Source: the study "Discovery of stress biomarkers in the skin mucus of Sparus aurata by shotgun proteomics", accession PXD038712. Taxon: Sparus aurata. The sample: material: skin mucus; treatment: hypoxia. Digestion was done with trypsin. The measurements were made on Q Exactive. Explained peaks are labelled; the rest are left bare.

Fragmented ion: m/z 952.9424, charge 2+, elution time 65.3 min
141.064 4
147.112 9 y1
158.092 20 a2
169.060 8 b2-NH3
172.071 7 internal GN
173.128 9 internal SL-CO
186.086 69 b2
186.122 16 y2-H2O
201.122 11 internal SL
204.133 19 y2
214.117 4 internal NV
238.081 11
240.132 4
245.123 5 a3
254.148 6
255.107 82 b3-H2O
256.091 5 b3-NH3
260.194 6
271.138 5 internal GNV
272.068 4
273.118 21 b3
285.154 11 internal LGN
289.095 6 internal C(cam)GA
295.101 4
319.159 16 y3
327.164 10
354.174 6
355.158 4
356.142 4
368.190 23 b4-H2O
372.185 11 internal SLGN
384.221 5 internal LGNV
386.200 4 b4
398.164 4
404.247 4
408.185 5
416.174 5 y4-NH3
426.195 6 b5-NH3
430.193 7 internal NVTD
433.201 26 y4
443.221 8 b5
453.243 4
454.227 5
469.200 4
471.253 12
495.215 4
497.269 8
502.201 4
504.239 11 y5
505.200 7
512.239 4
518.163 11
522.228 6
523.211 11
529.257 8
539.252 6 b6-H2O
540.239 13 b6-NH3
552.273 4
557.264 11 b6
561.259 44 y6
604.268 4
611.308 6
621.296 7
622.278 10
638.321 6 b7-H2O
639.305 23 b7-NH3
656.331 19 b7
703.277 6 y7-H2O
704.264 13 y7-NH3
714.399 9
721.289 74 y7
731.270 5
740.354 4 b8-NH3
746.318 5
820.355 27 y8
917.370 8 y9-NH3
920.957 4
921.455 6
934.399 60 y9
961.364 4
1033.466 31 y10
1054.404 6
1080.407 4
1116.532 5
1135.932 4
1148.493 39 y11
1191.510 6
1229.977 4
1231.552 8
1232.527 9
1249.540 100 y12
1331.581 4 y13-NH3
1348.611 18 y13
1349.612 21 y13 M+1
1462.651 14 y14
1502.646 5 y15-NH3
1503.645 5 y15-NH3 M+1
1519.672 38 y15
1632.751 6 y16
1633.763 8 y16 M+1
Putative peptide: NASLGNVTDVNVC(cam)GANDGK
Reliability: almost certain
Elemental formula: C75H125N25O31S; Theoretical neutral mass: 1903.8694 Da; Mass error: +0.4 ppm; Bond coverage: 17 of 18; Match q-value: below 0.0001; From protein: Uncharacterized protein (A0A671VDG2); Protein positions: 34-52; Order taken from the database: N1-A2